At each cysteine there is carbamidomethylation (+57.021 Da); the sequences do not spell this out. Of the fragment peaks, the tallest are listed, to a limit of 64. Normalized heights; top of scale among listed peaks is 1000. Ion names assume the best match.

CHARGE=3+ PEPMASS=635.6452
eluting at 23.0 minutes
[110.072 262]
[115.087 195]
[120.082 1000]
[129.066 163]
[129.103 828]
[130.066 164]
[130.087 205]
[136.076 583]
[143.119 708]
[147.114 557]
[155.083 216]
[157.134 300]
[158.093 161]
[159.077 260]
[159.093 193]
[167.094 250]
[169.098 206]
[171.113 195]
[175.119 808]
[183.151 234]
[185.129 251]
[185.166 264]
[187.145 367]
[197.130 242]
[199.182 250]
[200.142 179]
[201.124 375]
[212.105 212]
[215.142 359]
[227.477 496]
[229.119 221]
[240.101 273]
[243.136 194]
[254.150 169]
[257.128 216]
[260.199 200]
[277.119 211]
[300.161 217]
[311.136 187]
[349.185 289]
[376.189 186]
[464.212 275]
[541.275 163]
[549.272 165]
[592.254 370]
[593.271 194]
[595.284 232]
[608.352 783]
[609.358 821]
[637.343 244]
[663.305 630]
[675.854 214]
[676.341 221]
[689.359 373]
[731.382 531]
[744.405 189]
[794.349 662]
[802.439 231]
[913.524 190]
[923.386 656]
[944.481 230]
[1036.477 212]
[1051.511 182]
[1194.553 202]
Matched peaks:
m/z 175.119: y1
m/z 794.349: y7
m/z 923.386: y8
m/z 663.305: y6
m/z 349.185: y3
m/z 464.212: y4
m/z 240.101: b3-NH3
m/z 595.284: b8-NH3
m/z 257.128: b3
m/z 1036.477: y9
m/z 1194.553: y11
m/z 115.087: a2
m/z 311.136: b4-NH3
m/z 541.275: b7
m/z 158.093: y1-NH3
Peptide call: AANAGGVAVSALEMAQDSSR (0.99)
Mods: none
Monoisotopic mass: 1903.9058 Da
Precursor mass error: +4.2 ppm
Explained intensity: 25%
Bond coverage: 10 of 19
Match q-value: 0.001
Order taken from the database: A1-N3, A4-V7, A8-V9, S10-A11, A15-Q16

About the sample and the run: Protein digestion was performed with trypsin. The mass spectrometer used was Q Exactive HF, with HCD as the fragmentation method.